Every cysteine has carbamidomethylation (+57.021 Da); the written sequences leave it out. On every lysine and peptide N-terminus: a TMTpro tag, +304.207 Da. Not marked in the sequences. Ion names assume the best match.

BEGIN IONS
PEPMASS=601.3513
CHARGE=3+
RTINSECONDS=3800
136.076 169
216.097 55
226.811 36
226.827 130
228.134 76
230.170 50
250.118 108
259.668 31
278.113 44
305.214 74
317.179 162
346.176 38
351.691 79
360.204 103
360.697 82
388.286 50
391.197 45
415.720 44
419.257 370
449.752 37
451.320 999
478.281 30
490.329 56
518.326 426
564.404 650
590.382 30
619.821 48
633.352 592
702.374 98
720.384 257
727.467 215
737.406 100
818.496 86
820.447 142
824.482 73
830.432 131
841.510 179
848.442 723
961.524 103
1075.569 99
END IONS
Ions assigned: 136.076 immonium Y | 216.097 internal SQ | 228.134 internal IN | 250.118 internal NY-CO | 278.113 internal NY | 305.214 whole tag | 391.197 internal INY | 419.257 b1 | 451.320 y1 | 490.329 a2 | 518.326 b2 | 564.404 y2 | 633.352 b3 | 702.374 b4-H2O | 720.384 b4 | 727.467 y3 | 820.447 a5 | 824.482 y4-NH3 | 830.432 b5-H2O | 841.510 y4 | 848.442 b5 | 961.524 b6 | 1075.569 b7
Match: NVDSQINYLK [0.90]
Mods: only the fixed ones; Elemental formula: C68[13C]14H134N16[15N]4O24; Calculated mass: 1801.0231 Da; Precursor error: +5.0 ppm; Bond coverage: 9 of 9; Species: Bdellovibrio bacteriovorus; Precursor neutral mass: 1801.032 Da; Order taken from the database: none

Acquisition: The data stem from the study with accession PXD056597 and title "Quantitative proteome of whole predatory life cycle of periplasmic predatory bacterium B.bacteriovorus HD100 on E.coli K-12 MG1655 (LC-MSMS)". Sample source (organism): Bdellovibrio bacteriovorus HD100. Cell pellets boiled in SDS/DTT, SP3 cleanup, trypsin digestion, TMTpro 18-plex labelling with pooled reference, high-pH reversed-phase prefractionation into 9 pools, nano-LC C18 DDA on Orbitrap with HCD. Sample conditions: strain: HD100 and K-12 MG1655; material: cell pellet; genotype: wild type; medium: Ca/HEPES buffer. Protease used: trypsin. Source instrument: Orbitrap Fusion Lumos.